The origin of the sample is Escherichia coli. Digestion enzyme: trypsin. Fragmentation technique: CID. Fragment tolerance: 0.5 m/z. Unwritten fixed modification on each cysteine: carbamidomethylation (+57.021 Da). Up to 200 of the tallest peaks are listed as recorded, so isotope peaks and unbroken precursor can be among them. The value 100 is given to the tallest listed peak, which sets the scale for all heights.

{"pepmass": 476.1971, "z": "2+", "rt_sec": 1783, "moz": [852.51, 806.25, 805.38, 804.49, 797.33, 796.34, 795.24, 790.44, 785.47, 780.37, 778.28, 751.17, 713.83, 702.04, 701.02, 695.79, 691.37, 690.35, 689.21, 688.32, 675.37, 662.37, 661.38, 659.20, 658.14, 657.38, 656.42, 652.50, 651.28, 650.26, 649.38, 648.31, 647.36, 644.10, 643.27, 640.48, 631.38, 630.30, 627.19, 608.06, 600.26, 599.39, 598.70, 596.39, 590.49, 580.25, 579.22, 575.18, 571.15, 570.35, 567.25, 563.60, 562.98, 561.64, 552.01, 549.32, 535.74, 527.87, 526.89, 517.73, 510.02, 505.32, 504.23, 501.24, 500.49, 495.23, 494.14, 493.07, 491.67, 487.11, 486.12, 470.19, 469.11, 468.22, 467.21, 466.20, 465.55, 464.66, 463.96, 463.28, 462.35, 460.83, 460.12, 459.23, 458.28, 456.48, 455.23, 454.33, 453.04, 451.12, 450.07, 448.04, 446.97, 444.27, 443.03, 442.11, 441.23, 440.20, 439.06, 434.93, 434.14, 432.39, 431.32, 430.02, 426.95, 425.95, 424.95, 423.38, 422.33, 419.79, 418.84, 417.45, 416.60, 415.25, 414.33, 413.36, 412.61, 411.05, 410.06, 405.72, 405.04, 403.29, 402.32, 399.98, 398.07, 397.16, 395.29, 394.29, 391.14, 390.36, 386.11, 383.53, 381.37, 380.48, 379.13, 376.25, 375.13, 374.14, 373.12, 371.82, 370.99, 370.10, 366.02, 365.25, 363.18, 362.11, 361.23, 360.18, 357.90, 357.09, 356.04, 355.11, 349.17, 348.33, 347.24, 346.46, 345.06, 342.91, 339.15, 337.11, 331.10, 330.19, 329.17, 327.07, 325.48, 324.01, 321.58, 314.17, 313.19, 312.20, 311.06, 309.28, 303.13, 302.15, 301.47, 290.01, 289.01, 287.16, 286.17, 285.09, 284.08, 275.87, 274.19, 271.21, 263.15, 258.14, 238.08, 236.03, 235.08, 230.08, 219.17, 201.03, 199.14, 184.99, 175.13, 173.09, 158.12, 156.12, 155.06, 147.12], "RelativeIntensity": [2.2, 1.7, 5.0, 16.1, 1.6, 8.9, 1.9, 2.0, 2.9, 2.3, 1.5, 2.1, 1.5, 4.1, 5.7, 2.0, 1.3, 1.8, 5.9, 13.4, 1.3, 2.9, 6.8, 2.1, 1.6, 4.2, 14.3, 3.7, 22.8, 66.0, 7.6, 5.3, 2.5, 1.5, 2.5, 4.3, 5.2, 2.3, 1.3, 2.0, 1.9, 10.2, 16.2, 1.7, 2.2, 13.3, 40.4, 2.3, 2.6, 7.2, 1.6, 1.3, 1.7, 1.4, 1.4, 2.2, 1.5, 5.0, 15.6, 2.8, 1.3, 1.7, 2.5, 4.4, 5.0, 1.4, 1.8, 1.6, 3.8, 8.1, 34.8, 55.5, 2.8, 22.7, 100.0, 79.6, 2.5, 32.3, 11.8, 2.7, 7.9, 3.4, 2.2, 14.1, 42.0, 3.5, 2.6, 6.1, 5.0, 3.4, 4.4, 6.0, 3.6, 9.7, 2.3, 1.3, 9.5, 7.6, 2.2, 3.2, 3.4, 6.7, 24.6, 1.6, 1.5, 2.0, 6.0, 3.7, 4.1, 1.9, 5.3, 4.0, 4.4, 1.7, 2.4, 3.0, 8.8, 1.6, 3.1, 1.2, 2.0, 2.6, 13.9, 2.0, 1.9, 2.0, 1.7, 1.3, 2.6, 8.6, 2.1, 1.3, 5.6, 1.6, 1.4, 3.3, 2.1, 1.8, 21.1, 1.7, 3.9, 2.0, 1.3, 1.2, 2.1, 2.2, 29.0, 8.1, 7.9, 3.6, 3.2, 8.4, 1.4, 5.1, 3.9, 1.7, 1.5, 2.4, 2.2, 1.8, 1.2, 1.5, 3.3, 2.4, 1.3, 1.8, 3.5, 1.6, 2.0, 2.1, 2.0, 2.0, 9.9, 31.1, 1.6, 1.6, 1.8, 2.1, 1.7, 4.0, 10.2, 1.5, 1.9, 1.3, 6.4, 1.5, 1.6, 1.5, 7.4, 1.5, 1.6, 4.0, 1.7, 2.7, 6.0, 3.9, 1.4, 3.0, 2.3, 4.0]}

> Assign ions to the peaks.
156.12 → y1 +H
303.13 → y2 +M[Oxidation]
466.20 → y3 +Y
579.22 → y4 +L
650.26 → y5 +A
390.36 → y6^2+ +E
173.09 → b2 +DG
302.15 → b3 +E
373.12 → b4 +A
486.12 → b5 +L
796.34 → b7 +YM[Oxidation]
155.06 → b2-H2O
284.08 → b3-H2O
355.11 → b4-H2O
467.21 → parent-H2O^2+
374.14 → b4 M+1
487.11 → b5 M+1
580.25 → y4 M+1
651.28 → y5 M+1
797.33 → b7 M+1

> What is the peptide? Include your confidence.
DGEALYM[Oxidation]H
Chance of being right: 99%
Alternative assignments: none found

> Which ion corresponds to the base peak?
The identity of the m/z 467.21 peak is parent-H2O^2+: the whole peptide after loss of water.

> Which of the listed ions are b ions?
b2, b3, b4, b5 and b7.